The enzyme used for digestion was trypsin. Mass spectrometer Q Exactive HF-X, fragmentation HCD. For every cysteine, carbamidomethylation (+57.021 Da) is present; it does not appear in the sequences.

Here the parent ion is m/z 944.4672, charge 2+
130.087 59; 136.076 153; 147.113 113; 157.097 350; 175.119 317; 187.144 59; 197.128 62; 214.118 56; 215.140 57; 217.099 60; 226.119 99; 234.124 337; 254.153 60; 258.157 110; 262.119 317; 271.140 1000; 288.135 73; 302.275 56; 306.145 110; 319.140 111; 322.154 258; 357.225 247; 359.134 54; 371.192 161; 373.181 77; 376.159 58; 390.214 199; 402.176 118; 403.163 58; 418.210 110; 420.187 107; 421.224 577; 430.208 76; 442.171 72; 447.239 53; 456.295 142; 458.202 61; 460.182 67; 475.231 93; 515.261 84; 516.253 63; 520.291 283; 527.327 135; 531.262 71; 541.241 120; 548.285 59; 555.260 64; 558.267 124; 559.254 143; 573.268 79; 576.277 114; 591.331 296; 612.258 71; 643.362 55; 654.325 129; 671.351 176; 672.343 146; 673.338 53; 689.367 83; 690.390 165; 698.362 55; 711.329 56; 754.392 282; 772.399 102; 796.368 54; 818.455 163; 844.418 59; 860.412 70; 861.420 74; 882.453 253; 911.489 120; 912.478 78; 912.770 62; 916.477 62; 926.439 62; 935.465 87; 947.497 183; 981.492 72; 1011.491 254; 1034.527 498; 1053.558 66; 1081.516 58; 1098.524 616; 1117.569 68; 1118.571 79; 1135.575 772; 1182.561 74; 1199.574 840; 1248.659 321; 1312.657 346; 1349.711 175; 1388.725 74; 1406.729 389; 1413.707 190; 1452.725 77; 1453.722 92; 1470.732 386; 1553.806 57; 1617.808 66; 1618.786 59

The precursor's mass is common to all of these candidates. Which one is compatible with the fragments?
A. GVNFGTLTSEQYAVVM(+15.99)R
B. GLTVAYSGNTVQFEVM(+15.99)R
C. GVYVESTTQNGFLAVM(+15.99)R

GVNFGTLTSEQYAVVM(+15.99)R, choice A. b and y ions that find a matching peak: 20 for A, 3 for B and 4 for C.

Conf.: very strong, 99%
Labelled peaks: 136.076 [Imm-Y] | 157.097 [b2] | 175.119 [y1] | 187.144 [int. TL-CO] | 197.128 [int. TL-H2O] | 214.118 [int. VN] | 215.140 [int. TL] | 234.124 [int. NF-CO] | 258.157 [y2-CH4SO] | 262.119 [int. NF] | 271.140 [b3] | 288.135 [int. FGT-H2O] | 306.145 [int. FGT] | 319.140 [int. NFG] | 322.154 [y2] | 357.225 [y3-CH4SO] | 390.214 [a4] | 418.210 [b4] | 420.187 [int. NFGT] | 421.224 [y3] | 447.239 [a5] | 456.295 [y4-CH4SO] | 458.202 [b5-NH3] | 475.231 [b5] | 520.291 [y4] | 527.327 [y5-CH4SO] | 548.285 [a6] | 558.267 [b6-H2O] | 559.254 [b6-NH3] | 576.277 [b6] | 591.331 [y5] | 671.351 [b7-H2O] | 672.343 [b7-NH3] | 689.367 [b7] | 690.390 [y6-CH4SO] | 754.392 [y6] | 772.399 [b8-H2O] | 818.455 [y7-CH4SO] | 860.412 [b9-NH3] | 861.420 [b9-NH3 iso1] | 882.453 [y7] | 935.465 [precursor-H2O^2] | 947.497 [y8-CH4SO] | 1011.491 [y8] | 1034.527 [y9-CH4SO] | 1098.524 [y9] | 1135.575 [y10-CH4SO] | 1199.574 [y10] | 1248.659 [y11-CH4SO] | 1312.657 [y11] | 1349.711 [y12-CH4SO] | 1406.729 [y13-CH4SO] | 1413.707 [y12] | 1452.725 [y13-H2O] | 1453.722 [y13-H2O iso1] | 1470.732 [y13] | 1553.806 [y14-CH4SO] | 1617.808 [y14]